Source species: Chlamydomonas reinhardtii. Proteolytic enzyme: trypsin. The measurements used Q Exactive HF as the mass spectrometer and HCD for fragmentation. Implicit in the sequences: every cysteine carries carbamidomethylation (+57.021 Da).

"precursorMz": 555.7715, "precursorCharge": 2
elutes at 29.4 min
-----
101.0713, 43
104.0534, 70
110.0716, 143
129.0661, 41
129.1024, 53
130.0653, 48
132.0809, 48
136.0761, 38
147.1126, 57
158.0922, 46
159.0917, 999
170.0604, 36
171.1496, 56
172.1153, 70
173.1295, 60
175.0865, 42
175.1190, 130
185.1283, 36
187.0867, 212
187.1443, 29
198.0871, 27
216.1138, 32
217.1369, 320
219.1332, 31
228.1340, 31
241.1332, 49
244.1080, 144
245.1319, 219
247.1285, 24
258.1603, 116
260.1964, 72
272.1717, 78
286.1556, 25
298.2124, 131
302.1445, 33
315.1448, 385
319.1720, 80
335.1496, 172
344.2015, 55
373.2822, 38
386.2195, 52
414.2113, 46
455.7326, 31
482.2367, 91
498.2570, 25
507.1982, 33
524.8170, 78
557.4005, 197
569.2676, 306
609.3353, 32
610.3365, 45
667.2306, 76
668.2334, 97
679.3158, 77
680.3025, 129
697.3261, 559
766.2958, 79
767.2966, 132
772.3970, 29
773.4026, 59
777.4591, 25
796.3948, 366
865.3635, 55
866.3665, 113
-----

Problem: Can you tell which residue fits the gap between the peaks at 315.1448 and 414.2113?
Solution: The separation is 99.0665, consistent with valine (V) at residue mass 99.0684.

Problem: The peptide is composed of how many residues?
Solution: Its length is 10 residues.

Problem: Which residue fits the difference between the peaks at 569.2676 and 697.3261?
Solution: The spacing of 128.0585 matches glutamine (Q), whose residue mass is 128.0586.

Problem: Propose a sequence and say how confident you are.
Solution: AGWVQSYGSR, probability 0.99

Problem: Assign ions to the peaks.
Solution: 101.0713 a2, 129.0661 b2, 136.0761 imm(Y), 158.0922 y1-NH3, 159.0917 imm(W), 175.1190 y1, 216.1138 internal GW-CO, 228.1340 internal VQ, 244.1080 internal GW, 258.1603 internal WV-CO, 286.1556 internal WV, 302.1445 y3-NH3, 315.1448 b3, 319.1720 y3, 386.2195 a4, 414.2113 b4, 482.2367 y4, 569.2676 y5, 679.3158 y6-H2O, 680.3025 y6-NH3, 697.3261 y6, 796.3948 y7
Looks chimeric with: MLVVCGDCR/2 at m/z 555.25, with 245.1319 b2, 335.1496 y2, 344.2015 b3, 507.1982 y4, 667.2306 y5, 766.2958 y6, 865.3635 y7